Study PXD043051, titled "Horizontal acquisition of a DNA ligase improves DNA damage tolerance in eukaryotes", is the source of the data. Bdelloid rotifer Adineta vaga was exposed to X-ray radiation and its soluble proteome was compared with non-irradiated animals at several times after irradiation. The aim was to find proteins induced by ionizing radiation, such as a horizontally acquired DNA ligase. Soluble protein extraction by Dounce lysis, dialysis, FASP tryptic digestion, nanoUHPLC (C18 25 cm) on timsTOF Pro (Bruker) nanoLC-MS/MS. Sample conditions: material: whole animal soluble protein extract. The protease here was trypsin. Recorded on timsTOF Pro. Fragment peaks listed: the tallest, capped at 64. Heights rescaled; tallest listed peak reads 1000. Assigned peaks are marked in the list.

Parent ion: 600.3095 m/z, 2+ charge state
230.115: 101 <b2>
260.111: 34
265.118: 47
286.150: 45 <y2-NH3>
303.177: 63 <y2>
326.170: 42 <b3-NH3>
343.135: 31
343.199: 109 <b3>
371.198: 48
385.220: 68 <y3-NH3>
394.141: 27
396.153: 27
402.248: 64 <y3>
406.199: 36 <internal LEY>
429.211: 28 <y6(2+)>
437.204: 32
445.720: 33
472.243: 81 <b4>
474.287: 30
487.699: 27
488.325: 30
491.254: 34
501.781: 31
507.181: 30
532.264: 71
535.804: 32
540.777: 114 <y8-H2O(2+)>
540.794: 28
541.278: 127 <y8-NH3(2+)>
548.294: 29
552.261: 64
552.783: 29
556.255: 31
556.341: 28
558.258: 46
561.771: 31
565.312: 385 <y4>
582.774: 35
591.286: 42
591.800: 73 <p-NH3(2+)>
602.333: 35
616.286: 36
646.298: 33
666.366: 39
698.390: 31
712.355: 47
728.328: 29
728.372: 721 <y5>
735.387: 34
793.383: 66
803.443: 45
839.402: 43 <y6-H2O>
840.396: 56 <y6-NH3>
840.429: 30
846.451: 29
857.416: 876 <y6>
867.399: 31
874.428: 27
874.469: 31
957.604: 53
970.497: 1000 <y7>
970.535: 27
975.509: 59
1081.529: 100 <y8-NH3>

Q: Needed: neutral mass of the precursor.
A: 1198.604 Da, which is the difference m/z − 1.00728 multiplied by 2.

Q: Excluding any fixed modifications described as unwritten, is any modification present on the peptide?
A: Modifications to report: none.

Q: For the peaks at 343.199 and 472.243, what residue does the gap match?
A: Spacing 129.044 -> glutamate (E), residue mass 129.043.

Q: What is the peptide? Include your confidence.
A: TQLEYYVQR [very strong]

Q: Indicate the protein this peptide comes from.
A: Rho GDP-dissociation inhibitor (EDS130_LOCUS2426, A0A813PI36, Adineta ricciae), residues 124 to 132 (shared; other genes: 9).

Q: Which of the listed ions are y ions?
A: y2, y3, y4, y5, y6 and y7.

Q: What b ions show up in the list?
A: b2, b3 and b4.

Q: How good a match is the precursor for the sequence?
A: theoretical_mz=600.3064; error=+5.2 ppm.